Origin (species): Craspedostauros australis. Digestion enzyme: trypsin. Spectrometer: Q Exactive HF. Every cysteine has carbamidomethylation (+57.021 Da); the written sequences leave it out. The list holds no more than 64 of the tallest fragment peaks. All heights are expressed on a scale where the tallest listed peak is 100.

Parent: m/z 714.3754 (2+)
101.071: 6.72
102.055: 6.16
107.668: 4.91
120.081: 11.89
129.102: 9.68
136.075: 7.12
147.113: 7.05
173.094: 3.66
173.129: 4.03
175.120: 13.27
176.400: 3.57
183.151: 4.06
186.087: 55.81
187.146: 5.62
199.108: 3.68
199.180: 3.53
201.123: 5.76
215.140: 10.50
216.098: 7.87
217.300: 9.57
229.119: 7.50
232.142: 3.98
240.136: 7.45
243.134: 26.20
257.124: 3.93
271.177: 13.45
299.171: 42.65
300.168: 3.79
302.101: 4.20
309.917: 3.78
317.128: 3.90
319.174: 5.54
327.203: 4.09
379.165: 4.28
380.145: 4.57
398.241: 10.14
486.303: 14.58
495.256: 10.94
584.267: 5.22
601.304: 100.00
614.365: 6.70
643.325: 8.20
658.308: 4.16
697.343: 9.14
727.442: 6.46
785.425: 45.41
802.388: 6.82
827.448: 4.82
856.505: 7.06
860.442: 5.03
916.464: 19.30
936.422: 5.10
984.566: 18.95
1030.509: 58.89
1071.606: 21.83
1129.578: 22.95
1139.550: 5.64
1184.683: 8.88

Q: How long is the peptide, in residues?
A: 14 residues long.

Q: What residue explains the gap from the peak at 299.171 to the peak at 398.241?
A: They sit 99.070 apart, and that matches valine (V) (residue mass 99.068).

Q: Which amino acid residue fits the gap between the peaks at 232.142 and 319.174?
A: It works out to 87.032, which fits serine (S) (residue mass 87.032).

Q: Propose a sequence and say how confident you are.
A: ANIVNMALPGQSGR, 0.99

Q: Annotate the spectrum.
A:
101.071: imm Q
175.120: y1+
186.087: b2+
216.098: int. QS
232.142: y2+
271.177: a3+
299.171: b3+
317.128: int. NMA
319.174: y3+
327.203: int. NIV
398.241: b4+
495.256: b5-NH3+
601.304: y6+
643.325: b6+
697.343: b7-NH3+
785.425: y8+
827.448: b8+
916.464: y9+
1030.509: y10+
1129.578: y11+